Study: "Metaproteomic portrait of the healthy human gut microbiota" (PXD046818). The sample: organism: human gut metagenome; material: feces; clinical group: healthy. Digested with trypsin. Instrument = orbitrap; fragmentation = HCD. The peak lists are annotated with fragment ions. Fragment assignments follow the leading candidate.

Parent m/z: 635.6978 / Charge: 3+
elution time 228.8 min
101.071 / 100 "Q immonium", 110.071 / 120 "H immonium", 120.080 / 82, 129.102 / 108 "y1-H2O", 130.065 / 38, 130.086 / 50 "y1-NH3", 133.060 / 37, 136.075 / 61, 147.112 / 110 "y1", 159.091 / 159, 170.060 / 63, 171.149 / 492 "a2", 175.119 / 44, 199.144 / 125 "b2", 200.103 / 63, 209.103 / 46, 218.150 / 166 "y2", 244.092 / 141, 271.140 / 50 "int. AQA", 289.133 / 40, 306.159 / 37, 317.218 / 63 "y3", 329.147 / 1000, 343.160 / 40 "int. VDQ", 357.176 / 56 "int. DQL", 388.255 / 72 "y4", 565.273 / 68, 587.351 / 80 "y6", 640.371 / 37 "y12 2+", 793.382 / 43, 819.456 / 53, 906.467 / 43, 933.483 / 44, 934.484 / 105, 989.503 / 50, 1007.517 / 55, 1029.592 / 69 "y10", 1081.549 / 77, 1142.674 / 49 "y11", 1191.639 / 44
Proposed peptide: VVDQLAHIDLTLAQAVAK
Probability correct: 99%
Monoisotopic mass: 1904.0731 Da | Intensity explained: 43% | Bond coverage: 9 of 17 | Observed mass: 1904.072 Da | Residues whose order the peaks leave open: D3-A6, D9-L12, A13-Q14